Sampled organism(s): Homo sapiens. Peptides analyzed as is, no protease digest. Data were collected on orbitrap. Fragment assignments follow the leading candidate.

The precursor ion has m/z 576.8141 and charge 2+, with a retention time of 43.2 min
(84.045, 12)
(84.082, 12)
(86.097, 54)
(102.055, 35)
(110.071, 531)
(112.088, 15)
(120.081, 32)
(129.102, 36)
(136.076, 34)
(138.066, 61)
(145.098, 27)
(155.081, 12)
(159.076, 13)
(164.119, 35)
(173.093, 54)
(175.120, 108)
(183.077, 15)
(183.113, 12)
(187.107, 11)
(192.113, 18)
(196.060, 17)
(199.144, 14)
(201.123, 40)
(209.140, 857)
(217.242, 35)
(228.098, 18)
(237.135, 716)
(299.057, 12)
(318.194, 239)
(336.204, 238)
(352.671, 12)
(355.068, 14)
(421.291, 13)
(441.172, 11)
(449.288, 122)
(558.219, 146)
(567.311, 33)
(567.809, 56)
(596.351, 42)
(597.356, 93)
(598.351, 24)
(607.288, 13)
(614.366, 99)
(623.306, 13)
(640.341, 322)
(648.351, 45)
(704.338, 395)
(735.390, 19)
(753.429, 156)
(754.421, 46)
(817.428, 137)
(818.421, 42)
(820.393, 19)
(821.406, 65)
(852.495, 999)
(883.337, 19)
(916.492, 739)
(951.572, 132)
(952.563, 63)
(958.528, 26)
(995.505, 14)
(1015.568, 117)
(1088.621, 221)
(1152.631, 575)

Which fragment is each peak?
175.120 y1; 607.288 y5; 704.338 y6; 352.671 y6++; 817.428 y7; 916.492 y8; 1015.568 y9; 237.135 b2; 336.204 b3; 449.288 b4; 640.341 y6-CH4SO; 753.429 y7-CH4SO; 852.495 y8-CH4SO; 318.194 b3-H2O; 209.140 a2; 421.291 a4; 567.809 prec-H2O++; 155.081 int. PG; 199.144 int. VV; 84.045 Imm-E-H2O; 86.097 Imm-L/I; 102.055 Imm-E; 110.071 Imm-H; 112.088 Imm-R-NH3

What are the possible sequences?
HVVLPGM[+15.9949]VER
Estimated confidence: very high, 99%

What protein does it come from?
Inactive hydroxysteroid dehydrogenase-like protein 1 (HSDL1, Q3SXM5), residues 186 to 195.

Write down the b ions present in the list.
b2, b3 and b4.

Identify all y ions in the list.
y1, y5, y6, y7, y8 and y9.